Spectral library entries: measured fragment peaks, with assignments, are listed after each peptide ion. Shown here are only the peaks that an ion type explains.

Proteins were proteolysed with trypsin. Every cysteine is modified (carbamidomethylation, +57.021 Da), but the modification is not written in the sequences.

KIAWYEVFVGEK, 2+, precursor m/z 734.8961
102.06 4 imm E
120.08 6 imm F
129.10 100 y1-H2O+
130.09 8 y1-NH3+
136.08 5 imm Y
147.11 14 y1+
159.09 4 imm W
214.19 2 a2+
224.18 5 b2-H2O+
225.16 2 b2-NH3+
229.12 1 int. EV
230.13 2 int. AW-CO
242.19 8 b2+
258.12 4 int. AW
258.15 1 y2-H2O+
276.15 1 y2+
285.23 2 a3+
293.11 2 int. YE
295.21 4 b3-H2O+
313.22 3 b3+
333.18 13 y3+
392.18 4 int. YEV
421.19 2 int. AWY
432.25 11 y4+
471.31 1 a4+
499.30 2 b4+
539.25 1 int. YEVF
550.23 2 int. AWYE
578.26 2 int. WYEV
579.31 9 y5+
678.38 5 y6+
791.42 1 b6+
807.43 7 y7+
890.47 1 b7+
970.49 16 y8+
1037.54 3 b8+
1156.56 7 y9+
1227.60 21 y10+
1340.67 4 y11+
1341.67 5 y11+ isotope
Estimated probability: 99%

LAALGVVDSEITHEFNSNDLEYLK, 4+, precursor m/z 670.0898
185.13 100 b2+
189.09 5 int. SE-CO
201.12 17 int. DL-CO
202.08 9 int. NS
215.10 26 int. VD
215.14 6 int. IT
217.08 14 int. SE
229.12 6 int. DL
239.11 18 int. TH
242.15 23 int. ALG
242.19 5 y2-H2O+
243.13 16 int. EI
256.17 96 b3+
260.20 31 y2+
267.11 8 int. HE
270.18 15 int. LGV
293.11 5 int. EY
313.19 27 int. AALG
341.22 18 int. ALGV
341.25 15 a4+
358.16 7 int. DLE
368.16 6 int. THE
369.25 5 b4+
398.28 9 a5+
406.20 6 int. LEY
423.26 36 y3+
426.27 24 b5+
497.35 28 a6+
525.34 33 b6+
534.29 9 y4-H2O+
552.30 43 y4+
665.39 32 y5+
780.41 33 y6+
894.45 20 y7+
1095.54 13 y9+
1225.58 6 y10-NH3+
1242.60 8 y10+
1354.61 7 y11-NH3+
1371.63 14 y11+
Estimated probability: 99%